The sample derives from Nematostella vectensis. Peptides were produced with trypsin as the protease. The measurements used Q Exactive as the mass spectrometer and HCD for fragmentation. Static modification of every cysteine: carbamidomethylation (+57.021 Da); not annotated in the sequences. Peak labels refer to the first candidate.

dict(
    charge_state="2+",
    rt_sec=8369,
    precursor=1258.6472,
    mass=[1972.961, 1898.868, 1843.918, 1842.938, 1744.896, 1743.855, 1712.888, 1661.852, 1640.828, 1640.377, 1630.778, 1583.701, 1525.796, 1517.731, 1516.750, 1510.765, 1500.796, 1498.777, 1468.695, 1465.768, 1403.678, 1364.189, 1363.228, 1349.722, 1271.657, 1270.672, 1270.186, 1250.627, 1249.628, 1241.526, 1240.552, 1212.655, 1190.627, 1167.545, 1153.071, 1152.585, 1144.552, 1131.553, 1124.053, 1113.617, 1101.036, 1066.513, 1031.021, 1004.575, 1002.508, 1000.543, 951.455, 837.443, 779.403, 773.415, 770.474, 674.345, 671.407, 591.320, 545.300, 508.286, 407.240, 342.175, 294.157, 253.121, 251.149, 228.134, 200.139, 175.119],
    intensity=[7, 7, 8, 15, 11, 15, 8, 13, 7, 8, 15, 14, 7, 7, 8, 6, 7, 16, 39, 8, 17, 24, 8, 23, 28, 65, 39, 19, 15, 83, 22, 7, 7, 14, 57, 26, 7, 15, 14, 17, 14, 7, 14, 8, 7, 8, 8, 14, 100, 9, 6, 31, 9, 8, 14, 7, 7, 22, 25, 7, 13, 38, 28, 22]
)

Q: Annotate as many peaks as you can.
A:
545.300 → y5
674.345 → y6
773.415 → y7
1000.543 → y9
1113.617 → y10
1349.722 → y12
1712.888 → y15
1002.508 → y17^2
1031.021 → y18^2
1124.053 → y19^2
1152.585 → y20^2
951.455 → b8
1167.545 → b10
1403.678 → b12
1516.750 → b13
1630.778 → b14
1743.855 → b15
1842.938 → b16
1249.628 → prec-18^2
342.175 → internal NNI

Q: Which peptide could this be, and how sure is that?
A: VLGWGYQFTDHVLNLVENNIGK (prob. 99%)

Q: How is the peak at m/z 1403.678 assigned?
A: The signal at m/z 1403.678 is annotated b12: the first 12 residues (VLGWGYQFTDHV), charge 1+.

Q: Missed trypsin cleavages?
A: None were missed.

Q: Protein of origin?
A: Prominin-like protein (NEMVEDRAFT_v1g209704, A7SBH1), residues 766 to 787.